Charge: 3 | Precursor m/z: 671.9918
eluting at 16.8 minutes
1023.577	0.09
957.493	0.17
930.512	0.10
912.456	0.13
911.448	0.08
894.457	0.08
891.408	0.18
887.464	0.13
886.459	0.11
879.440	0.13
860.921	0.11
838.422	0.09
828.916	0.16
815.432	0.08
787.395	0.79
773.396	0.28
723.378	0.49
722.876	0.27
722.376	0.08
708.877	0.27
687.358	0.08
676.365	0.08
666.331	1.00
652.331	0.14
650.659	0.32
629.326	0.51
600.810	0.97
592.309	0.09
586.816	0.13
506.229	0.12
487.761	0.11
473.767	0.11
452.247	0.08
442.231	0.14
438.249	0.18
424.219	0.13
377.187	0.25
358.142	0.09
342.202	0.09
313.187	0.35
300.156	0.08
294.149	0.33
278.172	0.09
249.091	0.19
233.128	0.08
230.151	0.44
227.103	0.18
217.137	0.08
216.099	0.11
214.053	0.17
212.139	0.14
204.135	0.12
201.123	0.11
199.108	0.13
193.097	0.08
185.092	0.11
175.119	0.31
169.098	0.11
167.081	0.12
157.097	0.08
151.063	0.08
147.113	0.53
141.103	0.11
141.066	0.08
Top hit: RLREQGYAPEMIEM(ox)M(ox)K
Estimated confidence: 0.99
Mods: oxidation on M14 and oxidation on M15
Monoisotopic mass: 2012.9482 Da
Error: +2.7 ppm
Intensity explained: 50%
Backbone bonds with an ion: 10 of 15
Marked peaks:
m/z 141.103: int AP-CO
m/z 147.113: y1
m/z 169.098: int AP
m/z 199.108: int PE-CO
m/z 227.103: int PE
m/z 230.151: y2-CH4SO
m/z 278.172: b4^2+
m/z 294.149: y2
m/z 342.202: b5^2+
m/z 358.142: int PEM
m/z 377.187: y3-CH4SO
m/z 452.247: b7^2+
m/z 487.761: b8^2+
m/z 506.229: y4-CH4SO
m/z 600.810: b10^2+
m/z 650.659: p-CH4SO^3+
m/z 666.331: b11^2+
m/z 722.876: b12^2+
m/z 787.395: b13^2+
m/z 860.921: b14^2+
m/z 886.459: b7-NH3
m/z 957.493: b8-NH3

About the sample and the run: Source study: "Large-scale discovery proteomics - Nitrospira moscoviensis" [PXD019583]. The sample comes from Nitrospira moscoviensis. Sample conditions: strain: M-1; genome: NZ_CP011801.1; material: cells; medium: NOB mineral salts medium with nitrite; setting: membrane bioreactor, steady state; extract: membrane protein fraction (DDM solubilised). Proteolytic enzyme: trypsin. The mass spectrometer used for acquisition was Q Exactive.